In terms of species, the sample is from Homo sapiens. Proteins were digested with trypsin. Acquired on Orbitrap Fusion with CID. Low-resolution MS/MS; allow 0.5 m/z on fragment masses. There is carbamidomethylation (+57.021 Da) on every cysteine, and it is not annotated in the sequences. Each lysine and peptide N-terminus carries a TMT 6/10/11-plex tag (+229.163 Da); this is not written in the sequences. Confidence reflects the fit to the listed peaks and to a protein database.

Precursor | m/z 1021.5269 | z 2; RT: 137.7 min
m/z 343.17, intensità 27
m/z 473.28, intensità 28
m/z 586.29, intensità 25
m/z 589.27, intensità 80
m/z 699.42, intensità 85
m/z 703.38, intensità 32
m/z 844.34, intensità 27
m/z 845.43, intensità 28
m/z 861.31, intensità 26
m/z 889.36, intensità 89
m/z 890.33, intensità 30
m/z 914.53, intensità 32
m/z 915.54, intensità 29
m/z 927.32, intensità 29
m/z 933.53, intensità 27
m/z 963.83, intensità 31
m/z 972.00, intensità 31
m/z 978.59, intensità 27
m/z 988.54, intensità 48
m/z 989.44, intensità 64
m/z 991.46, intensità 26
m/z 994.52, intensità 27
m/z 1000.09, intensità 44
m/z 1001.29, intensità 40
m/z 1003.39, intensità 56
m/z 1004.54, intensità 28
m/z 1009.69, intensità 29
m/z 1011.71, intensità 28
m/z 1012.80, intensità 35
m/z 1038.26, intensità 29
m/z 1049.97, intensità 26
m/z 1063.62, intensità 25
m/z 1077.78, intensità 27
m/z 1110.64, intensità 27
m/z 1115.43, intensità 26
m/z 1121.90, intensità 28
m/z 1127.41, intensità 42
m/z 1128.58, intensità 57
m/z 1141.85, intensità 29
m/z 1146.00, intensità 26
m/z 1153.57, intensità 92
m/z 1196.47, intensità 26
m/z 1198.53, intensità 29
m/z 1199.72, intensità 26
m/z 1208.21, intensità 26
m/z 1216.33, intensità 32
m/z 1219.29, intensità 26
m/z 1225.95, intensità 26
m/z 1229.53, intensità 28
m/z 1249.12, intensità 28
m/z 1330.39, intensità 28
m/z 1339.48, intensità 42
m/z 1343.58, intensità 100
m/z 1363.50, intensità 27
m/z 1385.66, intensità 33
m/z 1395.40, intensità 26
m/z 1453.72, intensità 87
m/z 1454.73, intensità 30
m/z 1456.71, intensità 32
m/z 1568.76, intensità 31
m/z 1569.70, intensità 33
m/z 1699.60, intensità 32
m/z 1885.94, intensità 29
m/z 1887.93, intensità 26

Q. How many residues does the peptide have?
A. It contains 16 residues.

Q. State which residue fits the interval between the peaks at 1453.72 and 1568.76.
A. Subtraction gives 115.04, which matches the residue mass of aspartate (D) (115.03).

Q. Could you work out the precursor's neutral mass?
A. 2041.039 Da, from (m/z − 1.00728) × 2.

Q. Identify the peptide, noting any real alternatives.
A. LMDNGEPELDIISNPR, probability 99%

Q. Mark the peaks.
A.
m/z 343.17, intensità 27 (b1)
m/z 473.28, intensità 28 (y4)
m/z 586.29, intensità 25 (y5)
m/z 589.27, intensità 80 (b3)
m/z 699.42, intensità 85 (y6)
m/z 703.38, intensità 32 (b4)
m/z 844.34, intensità 27 (n/a)
m/z 845.43, intensità 28 (n/a)
m/z 861.31, intensità 26 (a6)
m/z 889.36, intensità 89 (b6)
m/z 890.33, intensità 30 (b6 isotope)
m/z 914.53, intensità 32 (n/a)
m/z 915.54, intensità 29 (n/a)
m/z 927.32, intensità 29 (n/a)
m/z 933.53, intensità 27 (n/a)
m/z 963.83, intensità 31 (n/a)
m/z 972.00, intensità 31 (n/a)
m/z 978.59, intensità 27 (n/a)
m/z 988.54, intensità 48 (n/a)
m/z 989.44, intensità 64 (n/a)
m/z 991.46, intensità 26 (n/a)
m/z 994.52, intensità 27 (n/a)
m/z 1000.09, intensità 44 (n/a)
m/z 1001.29, intensità 40 (n/a)
m/z 1003.39, intensità 56 (n/a)
m/z 1004.54, intensità 28 (n/a)
m/z 1009.69, intensità 29 (n/a)
m/z 1011.71, intensità 28 (n/a)
m/z 1012.80, intensità 35 (prec-H2O 2+)
m/z 1038.26, intensità 29 (n/a)
m/z 1049.97, intensità 26 (n/a)
m/z 1063.62, intensità 25 (n/a)
m/z 1077.78, intensità 27 (n/a)
m/z 1110.64, intensità 27 (n/a)
m/z 1115.43, intensità 26 (b8)
m/z 1121.90, intensità 28 (n/a)
m/z 1127.41, intensità 42 (n/a)
m/z 1128.58, intensità 57 (n/a)
m/z 1141.85, intensità 29 (n/a)
m/z 1146.00, intensità 26 (n/a)
m/z 1153.57, intensità 92 (y10)
m/z 1196.47, intensità 26 (n/a)
m/z 1198.53, intensità 29 (n/a)
m/z 1199.72, intensità 26 (n/a)
m/z 1208.21, intensità 26 (n/a)
m/z 1216.33, intensità 32 (n/a)
m/z 1219.29, intensità 26 (n/a)
m/z 1225.95, intensità 26 (n/a)
m/z 1229.53, intensità 28 (n/a)
m/z 1249.12, intensità 28 (n/a)
m/z 1330.39, intensità 28 (n/a)
m/z 1339.48, intensità 42 (y12)
m/z 1343.58, intensità 100 (b10)
m/z 1363.50, intensità 27 (n/a)
m/z 1385.66, intensità 33 (n/a)
m/z 1395.40, intensità 26 (n/a)
m/z 1453.72, intensità 87 (y13)
m/z 1454.73, intensità 30 (y13 isotope)
m/z 1456.71, intensità 32 (b11)
m/z 1568.76, intensità 31 (y14)
m/z 1569.70, intensità 33 (b12)
m/z 1699.60, intensità 32 (y15)
m/z 1885.94, intensità 29 (n/a)
m/z 1887.93, intensità 26 (n/a)

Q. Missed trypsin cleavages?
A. None present.

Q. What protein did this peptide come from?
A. ATPase MORC2 (MORC2, Q9Y6X9), residues 206 to 221.

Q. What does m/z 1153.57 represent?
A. At m/z 1153.57: y10, corresponding to the last 10 residues (PELDIISNPR), charge 1+.